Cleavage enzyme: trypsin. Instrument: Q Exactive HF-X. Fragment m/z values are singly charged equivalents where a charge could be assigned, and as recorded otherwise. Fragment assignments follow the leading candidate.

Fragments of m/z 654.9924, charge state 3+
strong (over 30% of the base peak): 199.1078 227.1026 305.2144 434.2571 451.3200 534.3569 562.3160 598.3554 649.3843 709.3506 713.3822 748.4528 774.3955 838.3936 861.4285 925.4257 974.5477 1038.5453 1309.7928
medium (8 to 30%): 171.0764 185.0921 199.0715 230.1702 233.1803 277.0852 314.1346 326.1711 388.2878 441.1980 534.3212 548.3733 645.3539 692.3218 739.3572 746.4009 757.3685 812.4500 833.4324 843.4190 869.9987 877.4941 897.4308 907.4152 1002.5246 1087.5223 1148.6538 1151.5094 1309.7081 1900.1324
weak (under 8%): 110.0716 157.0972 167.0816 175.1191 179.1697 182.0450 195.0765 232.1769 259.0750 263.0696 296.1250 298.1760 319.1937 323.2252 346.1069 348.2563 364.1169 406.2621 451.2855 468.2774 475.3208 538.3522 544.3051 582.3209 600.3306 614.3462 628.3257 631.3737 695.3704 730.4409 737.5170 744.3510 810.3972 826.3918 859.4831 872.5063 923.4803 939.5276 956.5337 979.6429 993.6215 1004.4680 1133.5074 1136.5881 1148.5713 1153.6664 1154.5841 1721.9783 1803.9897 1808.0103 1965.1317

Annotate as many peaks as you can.
562.3160 -> b2, 649.3843 -> y3-CH4SO, 451.3200 -> y1, 925.4257 -> b5, 709.3506 -> b3, 713.3822 -> y3, 861.4285 -> b5-CH4SO, 1038.5453 -> y6, 534.3569 -> y2-CH4SO, 434.2571 -> b1, 838.3936 -> b4, 598.3554 -> y2, 774.3955 -> b4-CH4SO, 974.5477 -> y6-CH4SO, 748.4528 -> y4-CH4SO, 305.2144 -> whole tag, 645.3539 -> b3-CH4SO, 907.4152 -> b5-H2O, 812.4500 -> y4, 326.1711 -> internal-PEV, 441.1980 -> internal-PEVD, 897.4308 -> a5, 314.1346 -> internal-ESP, 1087.5223 -> b7-CH4SO, 692.3218 -> b3-NH3, 534.3212 -> a2, 877.4941 -> y5-CH4SO, 810.3972 -> a4, 296.1250 -> internal-ESP-H2O, 346.1069 -> internal-M(ox)ES-H2O, 544.3051 -> b2-H2O, 406.2621 -> a1, 695.3704 -> y3-H2O, 1133.5074 -> b7-H2O, 1004.4680 -> b6-H2O, 364.1169 -> internal-M(ox)ES, 923.4803 -> y5-H2O

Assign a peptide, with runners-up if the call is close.
(tmtpro)-EQM(ox)ESPEVDM(ox)K(tmtpro) (99%)

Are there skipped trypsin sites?
None were missed.

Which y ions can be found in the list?
y1, y2, y3, y4 and y6.